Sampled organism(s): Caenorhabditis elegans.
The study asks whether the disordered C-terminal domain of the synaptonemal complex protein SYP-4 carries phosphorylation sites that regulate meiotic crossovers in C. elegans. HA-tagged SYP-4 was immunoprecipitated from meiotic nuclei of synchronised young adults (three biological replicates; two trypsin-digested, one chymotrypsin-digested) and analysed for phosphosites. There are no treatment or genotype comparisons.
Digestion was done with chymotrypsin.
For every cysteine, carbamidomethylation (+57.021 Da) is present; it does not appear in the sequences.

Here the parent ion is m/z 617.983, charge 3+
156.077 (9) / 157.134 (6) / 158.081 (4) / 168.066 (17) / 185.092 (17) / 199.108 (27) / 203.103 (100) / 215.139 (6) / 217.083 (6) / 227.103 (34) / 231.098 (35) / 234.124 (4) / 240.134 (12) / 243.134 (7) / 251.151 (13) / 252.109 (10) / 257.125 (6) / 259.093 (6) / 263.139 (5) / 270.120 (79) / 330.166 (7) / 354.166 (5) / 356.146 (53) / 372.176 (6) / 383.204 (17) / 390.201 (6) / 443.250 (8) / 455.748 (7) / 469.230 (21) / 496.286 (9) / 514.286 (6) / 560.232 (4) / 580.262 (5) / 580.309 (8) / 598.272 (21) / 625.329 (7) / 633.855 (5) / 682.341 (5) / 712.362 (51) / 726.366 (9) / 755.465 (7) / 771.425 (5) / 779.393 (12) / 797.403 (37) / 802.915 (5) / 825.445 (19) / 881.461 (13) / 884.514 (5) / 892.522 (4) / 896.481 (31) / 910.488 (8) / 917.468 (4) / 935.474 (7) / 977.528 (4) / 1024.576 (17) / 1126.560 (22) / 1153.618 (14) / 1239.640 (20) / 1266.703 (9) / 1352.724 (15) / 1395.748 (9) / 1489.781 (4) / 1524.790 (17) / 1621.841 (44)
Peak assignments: 270.120 y2 +HN, 383.204 y3 +I, 496.286 y4 +I, 625.329 y5 +E, 712.362 y6 +S, 825.445 y7 +I, 896.481 y8 +A, 1024.576 y9 +K, 1153.618 y10 +E, 1266.703 y11 +I, 633.855 y11²⁺, 1395.748 y12 +E, 1524.790 y13 +E, 1621.841 y14 +P, 231.098 b2 +TE, 252.109 y2-H2O, 240.134 y4-NH3²⁺, 802.915 y14-NH3²⁺, 726.366 b13-H2O²⁺, 203.103 a2, 199.108 int(EP-CO), 215.139 int(EI-CO), 217.083 int(SE), 227.103 int(EP), 243.134 int(EI), 251.151 int(IH), 259.093 int(EE), 330.166 int(ISE), 354.166 int(EEI-H2O), 356.146 int(EPE), 372.176 int(EEI), 443.250 int(ISEI), 469.230 int(PEEI), 598.272 int(PEEIE)
Best match: TEPEEIEKAISEIIHN, 0.99
PTMs: none; Molecular formula: C80H130N20O30; Explained intensity: 72%; Cleavages seen: 13 of 15; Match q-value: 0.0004; Source protein: Putative UDP-glucuronosyltransferase ugt-46 (ugt-46, Q10941); Residues the ladder does not order: T1-E2, H15-N16